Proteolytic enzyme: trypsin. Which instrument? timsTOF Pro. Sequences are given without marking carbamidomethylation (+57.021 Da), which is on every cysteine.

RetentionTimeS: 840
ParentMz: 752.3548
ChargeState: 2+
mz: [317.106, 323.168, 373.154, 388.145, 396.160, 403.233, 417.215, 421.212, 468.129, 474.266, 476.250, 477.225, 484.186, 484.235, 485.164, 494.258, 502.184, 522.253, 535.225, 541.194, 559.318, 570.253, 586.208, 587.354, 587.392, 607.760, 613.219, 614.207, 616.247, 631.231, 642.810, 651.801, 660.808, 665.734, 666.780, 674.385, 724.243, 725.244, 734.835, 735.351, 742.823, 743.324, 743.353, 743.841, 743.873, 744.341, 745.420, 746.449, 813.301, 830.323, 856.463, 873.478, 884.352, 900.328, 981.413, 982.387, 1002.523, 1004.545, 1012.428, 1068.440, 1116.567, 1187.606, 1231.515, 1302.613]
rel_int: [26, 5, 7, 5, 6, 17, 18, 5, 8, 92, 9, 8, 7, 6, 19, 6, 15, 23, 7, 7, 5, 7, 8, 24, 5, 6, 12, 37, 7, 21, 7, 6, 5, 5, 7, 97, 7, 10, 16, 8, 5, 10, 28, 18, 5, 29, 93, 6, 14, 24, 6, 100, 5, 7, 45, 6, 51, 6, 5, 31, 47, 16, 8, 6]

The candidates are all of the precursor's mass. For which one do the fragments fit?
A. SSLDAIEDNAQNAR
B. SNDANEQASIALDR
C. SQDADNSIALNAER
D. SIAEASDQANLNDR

SNDANEQASIALDR (B). b and y ions matched: 0 for A, 15 for B, 3 for C and 0 for D.

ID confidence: 0.99
Peak annotations: [(873.478, "y8"), (674.385, "y6"), (745.420, "y7"), (474.266, "y4"), (1002.523, "y9"), (1116.567, "y10"), (614.207, "b6-NH3"), (744.341, "parent-NH3++ isotope"), (743.353, "parent-H2O++"), (317.106, "b3"), (830.323, "b8"), (587.354, "y5"), (631.231, "b6"), (485.164, "b5-NH3"), (743.841, "parent-NH3++"), (403.233, "y3"), (1187.606, "y11"), (502.184, "b5"), (813.301, "b8-NH3"), (613.219, "b6-H2O"), (484.186, "b5-H2O"), (900.328, "b9-NH3"), (642.810, "y12-H2O++"), (856.463, "y8-NH3"), (1302.613, "y12"), (1012.428, "b10-H2O"), (388.145, "b4")]